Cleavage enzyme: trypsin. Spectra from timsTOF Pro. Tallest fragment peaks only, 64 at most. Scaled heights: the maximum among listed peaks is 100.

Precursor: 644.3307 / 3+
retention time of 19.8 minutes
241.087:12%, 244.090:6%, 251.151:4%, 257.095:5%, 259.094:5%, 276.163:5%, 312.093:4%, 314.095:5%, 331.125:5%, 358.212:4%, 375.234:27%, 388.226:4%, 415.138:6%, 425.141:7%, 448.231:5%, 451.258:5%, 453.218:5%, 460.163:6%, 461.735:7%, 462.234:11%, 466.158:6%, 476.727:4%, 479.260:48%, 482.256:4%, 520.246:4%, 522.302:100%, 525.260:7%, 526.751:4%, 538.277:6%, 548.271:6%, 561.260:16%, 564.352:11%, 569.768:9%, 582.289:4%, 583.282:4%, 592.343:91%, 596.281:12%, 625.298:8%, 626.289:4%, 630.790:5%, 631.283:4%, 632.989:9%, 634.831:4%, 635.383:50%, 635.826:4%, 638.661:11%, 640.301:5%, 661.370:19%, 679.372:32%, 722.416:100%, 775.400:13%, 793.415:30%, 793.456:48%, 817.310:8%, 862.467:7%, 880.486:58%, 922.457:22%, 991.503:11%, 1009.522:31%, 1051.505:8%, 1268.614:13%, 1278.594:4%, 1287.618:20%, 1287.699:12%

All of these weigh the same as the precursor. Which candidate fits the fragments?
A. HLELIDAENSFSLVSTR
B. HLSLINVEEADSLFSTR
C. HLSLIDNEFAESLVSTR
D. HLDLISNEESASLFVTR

D

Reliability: confident
Assigned peaks:
244.09 int NE
251.15 b2
259.09 int EE
276.16 y2
331.13 int SNE
358.21 y3-NH3
375.23 y3
388.23 y7-H2O^2+
453.22 b8-NH3^2+
460.16 int SNEE
461.74 b8^2+
479.26 b4
522.30 y4
561.26 b10-NH3^2+
564.35 a5
569.77 b10^2+
592.34 b5
596.28 b11-H2O^2+
635.38 y5
638.66 precursor-NH3^3+
640.30 b12-NH3^2+
661.37 b6-H2O
679.37 b6
722.42 y6
775.40 b7-H2O
793.42 b7
793.46 y7
862.47 y8-H2O
880.49 y8
922.46 b8
991.50 y9-H2O
1009.52 y9
1051.51 b9
1278.59 b12-H2O